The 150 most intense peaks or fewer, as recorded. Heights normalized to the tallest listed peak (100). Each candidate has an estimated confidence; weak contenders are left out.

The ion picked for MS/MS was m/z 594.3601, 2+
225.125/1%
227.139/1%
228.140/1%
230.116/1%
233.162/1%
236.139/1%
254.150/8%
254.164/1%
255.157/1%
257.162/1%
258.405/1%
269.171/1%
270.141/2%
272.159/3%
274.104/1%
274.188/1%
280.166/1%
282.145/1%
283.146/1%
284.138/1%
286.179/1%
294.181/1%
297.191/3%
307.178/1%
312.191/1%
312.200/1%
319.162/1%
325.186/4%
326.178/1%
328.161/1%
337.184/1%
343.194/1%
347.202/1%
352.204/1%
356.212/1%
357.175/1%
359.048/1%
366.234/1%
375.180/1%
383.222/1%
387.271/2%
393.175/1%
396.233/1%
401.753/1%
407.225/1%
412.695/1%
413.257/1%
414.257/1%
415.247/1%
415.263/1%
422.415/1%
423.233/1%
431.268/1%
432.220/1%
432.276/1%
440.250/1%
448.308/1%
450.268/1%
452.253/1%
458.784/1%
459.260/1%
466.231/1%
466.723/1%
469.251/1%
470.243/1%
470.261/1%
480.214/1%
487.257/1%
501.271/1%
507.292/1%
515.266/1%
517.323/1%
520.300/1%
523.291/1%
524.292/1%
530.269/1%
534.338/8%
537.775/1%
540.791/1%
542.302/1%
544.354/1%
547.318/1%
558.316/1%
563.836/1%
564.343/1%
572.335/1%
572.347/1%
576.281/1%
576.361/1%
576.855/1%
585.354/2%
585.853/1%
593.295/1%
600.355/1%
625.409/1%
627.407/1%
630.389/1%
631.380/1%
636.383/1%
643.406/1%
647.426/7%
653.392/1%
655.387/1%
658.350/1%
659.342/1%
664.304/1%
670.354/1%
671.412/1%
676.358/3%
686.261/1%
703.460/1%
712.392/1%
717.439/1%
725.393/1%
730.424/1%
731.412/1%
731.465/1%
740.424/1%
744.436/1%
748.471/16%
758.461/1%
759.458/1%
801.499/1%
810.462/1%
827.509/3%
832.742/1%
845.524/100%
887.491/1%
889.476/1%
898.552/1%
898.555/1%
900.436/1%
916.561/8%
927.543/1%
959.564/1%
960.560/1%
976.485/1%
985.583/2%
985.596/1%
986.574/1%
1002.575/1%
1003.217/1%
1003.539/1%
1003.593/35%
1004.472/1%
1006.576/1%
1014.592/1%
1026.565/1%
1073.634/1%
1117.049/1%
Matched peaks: [(274.188, "y2 +VR"), (387.271, "y3 +I"), (534.338, "y4 +F"), (647.426, "y5 +L"), (748.471, "y6 +T"), (845.524, "y7 +P"), (916.561, "y8 +A"), (458.784, "y8^2+"), (1003.593, "y9 +S"), (272.159, "b3 +ALS"), (343.194, "b4 +A"), (440.250, "b5 +P"), (257.162, "y2-NH3"), (827.509, "y7-H2O"), (898.552, "y8-H2O"), (450.268, "y8-NH3^2+"), (985.583, "y9-H2O"), (254.150, "b3-H2O"), (325.186, "b4-H2O"), (523.291, "b6-H2O"), (585.354, "p-H2O^2+"), (294.181, "internal PTL-H2O"), (312.191, "internal PTL"), (357.175, "internal SAPT"), (459.260, "internal PTLF"), (572.347, "internal PTLFI"), (671.412, "internal PTLFIV"), (524.292, "b6-H2O iso1"), (585.853, "p-H2O^2+ iso1")]
Hits:
* ALSAPTLFIVR, 0.99
Formula: C56H94N14O14 | Cleavages seen: 8 of 10 | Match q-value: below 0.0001 | Source protein: Magnesium and cobalt efflux protein corB (CCNA_03112, A0A0H3CDZ1) | Location: 127-137 | Stretches of unproven order: A1-L2, V10-R11

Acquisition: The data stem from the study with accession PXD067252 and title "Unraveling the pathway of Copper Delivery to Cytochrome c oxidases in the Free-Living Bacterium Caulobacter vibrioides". Sample species: Caulobacter vibrioides NA1000. Recorded for this sample: strain: NA1000; material: whole cells. Enzyme: trypsin. The experiment used timsTOF Pro as its mass spectrometer.